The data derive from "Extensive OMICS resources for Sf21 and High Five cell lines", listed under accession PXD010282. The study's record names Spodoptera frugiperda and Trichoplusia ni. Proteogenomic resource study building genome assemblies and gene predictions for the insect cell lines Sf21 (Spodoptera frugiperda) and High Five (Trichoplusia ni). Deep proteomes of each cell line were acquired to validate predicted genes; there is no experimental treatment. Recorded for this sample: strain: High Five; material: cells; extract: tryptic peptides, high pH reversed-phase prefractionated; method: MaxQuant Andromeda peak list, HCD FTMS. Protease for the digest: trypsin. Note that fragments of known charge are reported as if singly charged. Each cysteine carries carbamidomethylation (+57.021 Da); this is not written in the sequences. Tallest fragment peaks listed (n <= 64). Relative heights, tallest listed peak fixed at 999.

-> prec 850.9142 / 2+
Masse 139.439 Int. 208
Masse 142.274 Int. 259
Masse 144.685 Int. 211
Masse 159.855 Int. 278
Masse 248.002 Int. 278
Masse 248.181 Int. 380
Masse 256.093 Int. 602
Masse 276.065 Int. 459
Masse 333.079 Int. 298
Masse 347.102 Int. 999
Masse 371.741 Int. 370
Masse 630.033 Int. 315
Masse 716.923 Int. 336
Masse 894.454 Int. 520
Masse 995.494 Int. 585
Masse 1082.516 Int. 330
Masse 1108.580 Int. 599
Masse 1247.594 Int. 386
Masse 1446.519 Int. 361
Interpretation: DCAFVLTGVLDSFEK (probable)
Mods: only the fixed ones
Mass error: +0.7 ppm
Intensity explained: 41%
Cleavages seen: 5 of 14
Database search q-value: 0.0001
From protein: Replication factor C subunit 1 (LOC113492940, A0A7E5VDX1)
Position in protein: 323-337
Observed mass: 1699.814 Da
Explained peaks:
Masse 139.439 Int. 208 ?
Masse 142.274 Int. 259 ?
Masse 144.685 Int. 211 ?
Masse 159.855 Int. 278 ?
Masse 248.002 Int. 278 ?
Masse 248.181 Int. 380 ?
Masse 256.093 Int. 602 ?
Masse 276.065 Int. 459 b2
Masse 333.079 Int. 298 ?
Masse 347.102 Int. 999 b3
Masse 371.741 Int. 370 ?
Masse 630.033 Int. 315 ?
Masse 716.923 Int. 336 ?
Masse 894.454 Int. 520 y8
Masse 995.494 Int. 585 y9
Masse 1082.516 Int. 330 ?
Masse 1108.580 Int. 599 y10
Masse 1247.594 Int. 386 ?
Masse 1446.519 Int. 361 ?